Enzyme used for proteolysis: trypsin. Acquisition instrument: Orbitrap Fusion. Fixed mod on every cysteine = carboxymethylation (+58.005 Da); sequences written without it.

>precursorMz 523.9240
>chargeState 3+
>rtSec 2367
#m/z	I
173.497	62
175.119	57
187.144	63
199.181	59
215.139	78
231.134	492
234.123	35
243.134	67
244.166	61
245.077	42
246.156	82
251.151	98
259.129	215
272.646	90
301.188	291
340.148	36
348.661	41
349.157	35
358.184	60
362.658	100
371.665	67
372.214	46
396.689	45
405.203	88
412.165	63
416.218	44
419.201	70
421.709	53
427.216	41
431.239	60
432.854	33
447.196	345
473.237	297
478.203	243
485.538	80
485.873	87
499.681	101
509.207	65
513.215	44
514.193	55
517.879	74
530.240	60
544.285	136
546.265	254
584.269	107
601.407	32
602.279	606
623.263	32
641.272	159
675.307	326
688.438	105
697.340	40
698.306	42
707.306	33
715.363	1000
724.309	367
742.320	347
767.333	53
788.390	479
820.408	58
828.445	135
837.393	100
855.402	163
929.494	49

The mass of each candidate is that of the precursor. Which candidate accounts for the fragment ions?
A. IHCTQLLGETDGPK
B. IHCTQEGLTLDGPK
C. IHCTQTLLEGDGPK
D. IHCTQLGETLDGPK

C
b and y ions matched: 8 for A, 9 for B, 16 for C and 8 for D.

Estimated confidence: almost certain, 99%
Ion assignments: 244.166 (y2); 301.188 (y3); 416.218 (y4); 473.237 (y5); 602.279 (y6); 715.363 (y7); 358.184 (y7^2); 828.445 (y8); 929.494 (y9); 251.151 (b2); 412.165 (b3); 513.215 (b4); 641.272 (b5); 742.320 (b6); 371.665 (b6^2); 855.402 (b7); 584.269 (y6-18); 623.263 (b5-18); 724.309 (b6-18); 362.658 (b6-18^2); 837.393 (b7-18); 419.201 (b7-18^2); 187.144 (int. TL-28); 215.139 (int. TL); 243.134 (int. LE)